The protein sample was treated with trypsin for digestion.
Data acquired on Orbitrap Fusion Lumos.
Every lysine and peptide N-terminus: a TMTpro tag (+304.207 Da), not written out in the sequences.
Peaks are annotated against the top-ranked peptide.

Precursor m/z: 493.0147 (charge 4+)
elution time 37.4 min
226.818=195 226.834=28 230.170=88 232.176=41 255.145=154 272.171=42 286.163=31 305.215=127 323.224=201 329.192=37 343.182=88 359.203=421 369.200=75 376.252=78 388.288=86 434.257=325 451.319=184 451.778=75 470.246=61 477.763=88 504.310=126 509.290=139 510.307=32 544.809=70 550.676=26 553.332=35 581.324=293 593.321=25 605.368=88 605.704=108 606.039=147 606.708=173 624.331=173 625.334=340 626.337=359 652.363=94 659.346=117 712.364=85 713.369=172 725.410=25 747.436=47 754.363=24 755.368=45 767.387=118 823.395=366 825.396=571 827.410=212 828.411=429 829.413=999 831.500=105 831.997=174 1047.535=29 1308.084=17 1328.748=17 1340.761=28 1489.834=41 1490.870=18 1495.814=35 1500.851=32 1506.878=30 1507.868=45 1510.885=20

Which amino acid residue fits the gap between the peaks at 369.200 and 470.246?
Gap: 101.046 | Match: threonine (T) | Residue mass: 101.048

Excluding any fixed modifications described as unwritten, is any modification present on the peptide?
No reportable modification.

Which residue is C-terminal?
Arginine (R).

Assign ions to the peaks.
* 369.200 = y3 +HGR
* 470.246 = y4 +T
* 451.778 = y5++ +K
* 509.290 = y6++ +D
* 544.809 = y7++ +A
* 659.346 = y9++ +DN
* 434.257 = b1 +E
* 581.324 = b2 +F
* 652.363 = b3 +A
* 767.387 = b4 +D
* 593.321 = y8-NH3++
* 553.332 = a2
* 305.215 = cleaved tag

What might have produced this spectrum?
EFADNADKTHGR - 0.99

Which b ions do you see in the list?
b1, b2, b3 and b4.

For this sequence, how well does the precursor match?
The calculated m/z is 493.0150, so the error is -0.7 ppm.

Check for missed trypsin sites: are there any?
Missed after K8; count 1.